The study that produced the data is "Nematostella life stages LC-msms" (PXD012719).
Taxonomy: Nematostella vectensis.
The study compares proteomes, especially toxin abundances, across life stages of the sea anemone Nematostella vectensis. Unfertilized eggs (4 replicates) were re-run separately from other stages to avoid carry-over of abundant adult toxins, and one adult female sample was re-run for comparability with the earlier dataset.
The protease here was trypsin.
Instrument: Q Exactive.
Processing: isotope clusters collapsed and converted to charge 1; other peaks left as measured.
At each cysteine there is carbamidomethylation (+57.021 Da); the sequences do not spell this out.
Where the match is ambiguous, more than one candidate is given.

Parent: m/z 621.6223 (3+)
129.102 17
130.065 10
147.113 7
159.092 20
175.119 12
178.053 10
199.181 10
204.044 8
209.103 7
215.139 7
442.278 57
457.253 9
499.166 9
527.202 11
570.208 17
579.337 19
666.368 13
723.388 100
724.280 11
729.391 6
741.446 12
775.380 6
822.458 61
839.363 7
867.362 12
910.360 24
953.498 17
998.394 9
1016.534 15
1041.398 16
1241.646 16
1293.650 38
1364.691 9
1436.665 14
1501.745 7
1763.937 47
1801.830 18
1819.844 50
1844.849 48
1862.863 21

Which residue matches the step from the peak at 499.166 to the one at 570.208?
That is a gap of 71.042, so it matches alanine (A) (residue mass 71.037).

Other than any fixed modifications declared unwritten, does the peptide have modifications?
Yes. Modification list: carbamylation on the N-terminus.

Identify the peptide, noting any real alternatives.
[+43.0058]-CGTHAPGWMVGSHPGLR, probability 0.90

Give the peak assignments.
y(1) (175.119), y(4) (442.278), y(5) (579.337), y(6) (666.368), y(7) (723.388), y(8) (822.458), y(9) (953.498), y(12) (1293.650), y(13) (1364.691), y(14) (1501.745), b(1) (204.044), b(4) (499.166), b(5) (570.208), b(7) (724.280), b(8) (910.360), b(9) (1041.398), precursor (1862.863), internal-HA (209.103), imm. W (159.092)

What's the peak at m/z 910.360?
m/z 910.360: b(8), the first 8 residues (CGTHAPGW), charge 1+.

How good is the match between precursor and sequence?
From the calculated m/z, 621.6228, an error of -0.7 ppm follows.